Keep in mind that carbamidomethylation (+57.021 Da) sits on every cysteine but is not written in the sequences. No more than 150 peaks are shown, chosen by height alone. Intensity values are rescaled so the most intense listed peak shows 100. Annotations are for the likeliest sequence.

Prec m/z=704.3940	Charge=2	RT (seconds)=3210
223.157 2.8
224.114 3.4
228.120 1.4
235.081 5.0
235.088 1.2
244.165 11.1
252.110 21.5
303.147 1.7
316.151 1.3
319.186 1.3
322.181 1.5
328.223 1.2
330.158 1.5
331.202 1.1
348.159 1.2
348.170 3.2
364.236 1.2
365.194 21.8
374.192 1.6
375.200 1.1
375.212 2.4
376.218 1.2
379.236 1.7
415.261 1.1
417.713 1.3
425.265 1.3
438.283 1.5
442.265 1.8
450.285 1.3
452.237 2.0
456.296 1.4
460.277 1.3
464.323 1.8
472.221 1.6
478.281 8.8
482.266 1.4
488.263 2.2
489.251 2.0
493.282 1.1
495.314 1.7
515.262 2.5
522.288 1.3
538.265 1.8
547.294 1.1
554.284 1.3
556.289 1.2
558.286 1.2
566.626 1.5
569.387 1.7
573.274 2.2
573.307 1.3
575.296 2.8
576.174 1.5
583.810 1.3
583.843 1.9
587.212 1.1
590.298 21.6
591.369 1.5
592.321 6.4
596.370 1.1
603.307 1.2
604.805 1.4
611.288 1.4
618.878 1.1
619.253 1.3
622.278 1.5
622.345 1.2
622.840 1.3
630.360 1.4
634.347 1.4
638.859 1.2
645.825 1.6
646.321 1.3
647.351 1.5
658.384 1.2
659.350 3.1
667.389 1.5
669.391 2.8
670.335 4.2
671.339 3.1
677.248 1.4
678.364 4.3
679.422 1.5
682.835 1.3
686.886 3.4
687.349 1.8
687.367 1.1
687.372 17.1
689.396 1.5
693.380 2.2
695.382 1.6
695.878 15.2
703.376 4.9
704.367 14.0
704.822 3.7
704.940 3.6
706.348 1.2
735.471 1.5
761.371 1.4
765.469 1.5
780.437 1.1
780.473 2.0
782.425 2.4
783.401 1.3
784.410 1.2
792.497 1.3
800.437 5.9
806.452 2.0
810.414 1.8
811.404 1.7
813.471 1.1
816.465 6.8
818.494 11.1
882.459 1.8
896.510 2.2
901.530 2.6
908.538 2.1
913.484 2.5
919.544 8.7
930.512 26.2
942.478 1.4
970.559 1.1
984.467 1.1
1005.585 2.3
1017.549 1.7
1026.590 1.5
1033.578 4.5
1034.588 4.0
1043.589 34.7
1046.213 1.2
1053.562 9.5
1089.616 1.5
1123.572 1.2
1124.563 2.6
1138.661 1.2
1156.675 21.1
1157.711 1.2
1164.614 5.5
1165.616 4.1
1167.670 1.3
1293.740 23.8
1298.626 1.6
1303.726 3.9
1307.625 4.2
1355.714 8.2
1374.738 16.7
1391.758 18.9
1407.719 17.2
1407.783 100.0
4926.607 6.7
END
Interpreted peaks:
224.114,a2
235.081,b2-NH3
244.165,y2
252.110,b2
328.223,LLT internal
348.170,b3-NH3
364.236,HII internal
365.194,b3
375.212,y3
376.218,y3 13C
442.265,NLLT internal
450.285,a4
460.277,b8²⁺
472.221,y4-NH3
478.281,b4
489.251,y4
573.274,y5-NH3
575.296,b5-NH3
590.298,y5
592.321,b5
622.345,b11-H2O²⁺
622.840,b11-NH3²⁺
638.859,y11-NH3²⁺
695.382,p-H2O²⁺
695.878,p-NH3²⁺
816.465,y7
818.494,b7
901.530,b8-H2O
913.484,y8-NH3
919.544,b8
930.512,y8
1005.585,a9
1033.578,b9
1034.588,b9 13C
1043.589,y9
1138.661,y10-H2O
1156.675,y10
1164.614,b10
1165.616,b10 13C
1293.740,y11
1407.783,p
Rank 1: NHIINLLTNMPK (0.99)
Monoisotopic mass: 1406.7704 Da
Precursor mass error: +2.2 ppm
Bond coverage: 9 of 11
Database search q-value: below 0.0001
Order taken from the database: P11-K12

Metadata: Species: Adineta vaga. Conditions of this sample: material: whole animal soluble protein extract. Enzymatic digestion was performed using trypsin. MS instrument: timsTOF Pro.